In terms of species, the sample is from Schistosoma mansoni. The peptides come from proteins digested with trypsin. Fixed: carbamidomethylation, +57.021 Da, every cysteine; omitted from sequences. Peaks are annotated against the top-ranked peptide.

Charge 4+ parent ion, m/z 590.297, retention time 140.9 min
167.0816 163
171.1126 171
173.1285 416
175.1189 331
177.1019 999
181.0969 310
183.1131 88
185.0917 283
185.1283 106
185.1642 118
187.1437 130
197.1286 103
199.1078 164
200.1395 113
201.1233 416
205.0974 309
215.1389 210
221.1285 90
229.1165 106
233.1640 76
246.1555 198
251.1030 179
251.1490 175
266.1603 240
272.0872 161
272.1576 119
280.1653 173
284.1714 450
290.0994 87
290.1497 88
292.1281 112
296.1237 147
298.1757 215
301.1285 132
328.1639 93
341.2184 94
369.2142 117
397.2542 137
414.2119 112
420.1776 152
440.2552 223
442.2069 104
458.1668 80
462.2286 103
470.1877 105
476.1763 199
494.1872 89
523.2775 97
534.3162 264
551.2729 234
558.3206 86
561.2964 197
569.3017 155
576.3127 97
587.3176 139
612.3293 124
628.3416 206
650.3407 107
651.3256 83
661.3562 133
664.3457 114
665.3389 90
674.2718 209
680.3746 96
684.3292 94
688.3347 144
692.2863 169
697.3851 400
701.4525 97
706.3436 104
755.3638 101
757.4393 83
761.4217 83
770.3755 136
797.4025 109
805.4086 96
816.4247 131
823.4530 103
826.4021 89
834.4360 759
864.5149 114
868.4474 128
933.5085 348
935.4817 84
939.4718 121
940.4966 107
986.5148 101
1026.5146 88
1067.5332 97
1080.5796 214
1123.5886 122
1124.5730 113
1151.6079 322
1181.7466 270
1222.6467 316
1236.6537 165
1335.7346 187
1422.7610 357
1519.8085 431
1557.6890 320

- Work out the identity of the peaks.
    284.17 y2 +HK
  397.25 y3 +I
  534.32 y4 +H
  697.39 y5 +Y
  834.44 y6 +H
  933.51 y7 +V
  1080.58 y8 +F
  1151.61 y9 +A
  576.31 y9++
  1222.65 y10 +A
  1335.73 y11 +L
  1422.76 y12 +S
  1519.81 y13 +P
  205.10 b2 +GF
  292.13 b3 +S
  494.19 b5 +SD
  692.29 b7 +PT
  266.16 y2-H2O
  476.18 b5-H2O
  674.27 b7-H2O
  177.10 a2
  272.09 internal SSD-H2O
  272.16 internal SLA
  280.17 internal PSL-H2O
  290.10 internal SSD
  290.15 internal AAF
  298.18 internal PSL
  369.21 internal PSLA
  414.21 internal YHI
  551.27 internal HYHI
  587.32 internal PSLAAF

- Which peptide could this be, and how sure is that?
  GFSSDPTFPSLAAFVHYHIHK
Match probability: 99%

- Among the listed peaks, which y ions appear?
  y2, y3, y4, y5, y6, y7, y8, y9, y10, y11, y12 and y13.

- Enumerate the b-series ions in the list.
  b2, b3, b5 and b7.

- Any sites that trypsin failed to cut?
  The peptide contains none.

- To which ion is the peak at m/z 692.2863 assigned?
  m/z 692.2863 represents b7, namely the first 7 residues (GFSSDPT), charge 1+.